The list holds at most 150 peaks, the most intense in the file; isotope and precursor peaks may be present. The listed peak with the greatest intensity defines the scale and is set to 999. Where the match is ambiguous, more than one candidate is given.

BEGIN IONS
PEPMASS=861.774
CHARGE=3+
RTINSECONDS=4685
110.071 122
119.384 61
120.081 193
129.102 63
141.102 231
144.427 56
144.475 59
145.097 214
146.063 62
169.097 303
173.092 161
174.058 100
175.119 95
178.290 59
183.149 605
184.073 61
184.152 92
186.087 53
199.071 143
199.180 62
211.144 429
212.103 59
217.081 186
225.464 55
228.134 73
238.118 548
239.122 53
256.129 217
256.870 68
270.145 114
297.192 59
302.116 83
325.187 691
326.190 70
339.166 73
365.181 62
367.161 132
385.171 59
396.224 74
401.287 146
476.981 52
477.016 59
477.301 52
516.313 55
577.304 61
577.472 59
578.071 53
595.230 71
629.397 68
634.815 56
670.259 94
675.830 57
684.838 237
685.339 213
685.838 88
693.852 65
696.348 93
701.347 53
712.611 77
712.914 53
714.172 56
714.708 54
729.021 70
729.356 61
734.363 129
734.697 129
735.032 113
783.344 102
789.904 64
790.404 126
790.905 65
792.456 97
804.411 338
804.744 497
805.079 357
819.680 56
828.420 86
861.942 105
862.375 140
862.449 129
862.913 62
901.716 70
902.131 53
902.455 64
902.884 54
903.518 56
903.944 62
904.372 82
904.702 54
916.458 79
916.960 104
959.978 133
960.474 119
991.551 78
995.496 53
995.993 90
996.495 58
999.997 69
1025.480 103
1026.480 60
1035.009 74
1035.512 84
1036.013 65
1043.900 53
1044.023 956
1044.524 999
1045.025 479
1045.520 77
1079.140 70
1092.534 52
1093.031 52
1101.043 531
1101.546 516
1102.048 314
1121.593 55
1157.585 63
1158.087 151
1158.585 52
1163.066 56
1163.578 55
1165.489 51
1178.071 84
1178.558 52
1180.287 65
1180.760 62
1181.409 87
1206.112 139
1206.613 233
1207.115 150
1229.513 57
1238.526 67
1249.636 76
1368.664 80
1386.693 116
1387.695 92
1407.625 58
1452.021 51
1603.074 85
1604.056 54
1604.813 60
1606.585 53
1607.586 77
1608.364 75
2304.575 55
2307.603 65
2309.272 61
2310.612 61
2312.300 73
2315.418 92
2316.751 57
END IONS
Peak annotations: 1044.524 is y18^2+ 13C, 1044.023 is y18^2+, 325.187 is internal PIN, 238.118 is internal PAS-H2O, 1101.043 is y19^2+, 1101.546 is y19^2+ 13C, 804.744 is y21^3+ 13C, 1045.025 is y18^2+ 13C2, 805.079 is y21^3+ 13C2, 804.411 is y21^3+, 1102.048 is y19^2+ 13C2, 1206.613 is y21^2+ 13C, 256.129 is internal PAS, 145.097 is a2, 173.092 is b2, 1158.087 is y20^2+ 13C, 1207.115 is y21^2+ 13C2, 401.287 is y3, 1206.112 is y21^2+, 959.978 is y16^2+, 110.071 is immonium H, 960.474 is y16^2+ 13C, 1386.693 is y11, 270.145 is b3, 916.960 is y15^2+ 13C, 792.456 is y6, 175.119 is y1, 1387.695 is y11 13C, 995.993 is y17^2+ 13C, 1035.512 is y18-H2O^2+ 13C, 916.458 is y15^2+, 991.551 is y8, 1045.520 is y18^2+ 13C3, 1249.636 is y10, 1035.009 is y18-H2O^2+, 396.224 is internal APIN, 326.190 is internal PIN 13C, 629.397 is y5, 693.852 is y11^2+, 1036.013 is y18-H2O^2+ 13C2, 1157.585 is y20^2+, 996.495 is y17^2+ 13C2, 516.313 is y4, 239.122 is internal PAS-H2O 13C, 995.496 is y17^2+, 1093.031 is y19-NH3^2+ 13C, 1158.585 is y20^2+ 13C2, 1092.534 is y19-NH3^2+
Suggested sequence: TAPINPASSTEKHEEAQYLDLIR (99%)
Matched intensity: 52%
Backbone bonds with an ion: 15 of 22
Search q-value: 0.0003
Order not fixed by the main ion series: T1-A2, S9-K12, A16-Q17

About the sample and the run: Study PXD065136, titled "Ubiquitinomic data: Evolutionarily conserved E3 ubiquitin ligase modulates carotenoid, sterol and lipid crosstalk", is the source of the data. Origin (species): Phaffia rhodozyma. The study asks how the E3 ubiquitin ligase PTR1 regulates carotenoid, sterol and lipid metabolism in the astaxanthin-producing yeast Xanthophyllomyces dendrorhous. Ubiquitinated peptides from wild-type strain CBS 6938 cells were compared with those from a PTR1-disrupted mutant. The sample: strain: CBS 6938; material: cells; time: 12 h culture; extract: K-ε-GG ubiquitin remnant peptide enrichment. Proteins were subjected to digestion with trypsin. Acquisition: HCD on Q Exactive HF-X.